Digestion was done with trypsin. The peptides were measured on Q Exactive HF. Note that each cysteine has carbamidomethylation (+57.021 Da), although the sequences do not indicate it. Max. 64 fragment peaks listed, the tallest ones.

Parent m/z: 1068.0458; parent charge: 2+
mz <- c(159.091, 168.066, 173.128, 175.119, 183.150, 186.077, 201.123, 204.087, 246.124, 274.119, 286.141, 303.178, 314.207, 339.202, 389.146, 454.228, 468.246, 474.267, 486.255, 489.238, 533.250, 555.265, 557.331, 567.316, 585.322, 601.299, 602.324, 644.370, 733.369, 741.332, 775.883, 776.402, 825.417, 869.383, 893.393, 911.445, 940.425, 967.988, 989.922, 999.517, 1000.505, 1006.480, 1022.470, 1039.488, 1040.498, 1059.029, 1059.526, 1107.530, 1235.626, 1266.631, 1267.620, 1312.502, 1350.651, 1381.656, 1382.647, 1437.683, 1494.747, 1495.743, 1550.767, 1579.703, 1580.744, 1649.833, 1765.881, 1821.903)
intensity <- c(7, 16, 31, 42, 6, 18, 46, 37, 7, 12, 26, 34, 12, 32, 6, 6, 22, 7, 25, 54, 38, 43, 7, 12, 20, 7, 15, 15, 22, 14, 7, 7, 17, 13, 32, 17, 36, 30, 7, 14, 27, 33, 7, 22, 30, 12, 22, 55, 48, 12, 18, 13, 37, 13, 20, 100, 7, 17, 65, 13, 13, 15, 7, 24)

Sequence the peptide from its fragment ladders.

The precursor at m/z 1068.0458 with charge 2+ has a neutral mass of 2134.077 Da.

From a start of water plus a proton (19.018), the y ions read from the C-terminal end:
y1 175.119: +156.101 = R
y2 303.178: +128.059 = Q
y(n) 489.238: +186.060 = tentatively W, or A + D, or E + G, order unknown
y(n) 602.324: +113.086 = L/I
y(n) 733.369: +131.045 = M
y(n) 893.393: +160.024 = C(+57.02)
y(n) 1006.480: +113.087 = L/I
y(n) 1107.530: +101.050 = T
y(n) 1235.626: +128.096 = K
y(n) 1350.651: +115.025 = D
y(n) 1437.683: +87.032 = S
y(n) 1550.767: +113.084 = L/I
y(n) 1649.833: +99.066 = V
MH+ exceeds the last y ion by 485.25, corresponding to a gap (residues unknown)

The b series is read from the N-terminus and starts from a proton (1.007):
b2 201.123: +200.116 = tentatively L/I + S, or T + V, order unknown
b3 314.207: +113.084 = L/I
b5 486.255: +172.048 = tentatively D + G, order unknown
b6 585.322: +99.067 = V

That gives (200.116 Da)L(172.048 Da)VLSDKTLCML(186.060 Da)QR; these steps do not settle the rest. I and L are not distinguished.

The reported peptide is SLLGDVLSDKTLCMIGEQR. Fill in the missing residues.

200.116 = SL (calculated 200.116)
172.048 = GD (calculated 172.048)
186.060 = GE (calculated 186.064)
The peptide's calculated mass is 2134.076 Da.

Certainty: confident, 99%
What each peak is:
  1437.68 y12
  1550.77 y13
  1107.53 y9
  489.24 y4
  1235.63 y10
  201.12 b2
  175.12 y1
  1350.65 y11
  303.18 y2
  1006.48 y8
  893.39 y7
  173.13 a2
  967.99 y17++
  286.14 int. LGD
  486.26 b5
  468.25 b5-H2O
  733.37 y6
  1059.53 p-NH3++
  585.32 b6
  825.42 y14++
  911.45 y16++
  602.32 y5
  1649.83 y14
  1059.03 p-H2O++
  567.32 b6-H2O
  314.21 b3
  274.12 int. LC
  775.88 y13++
  557.33 a6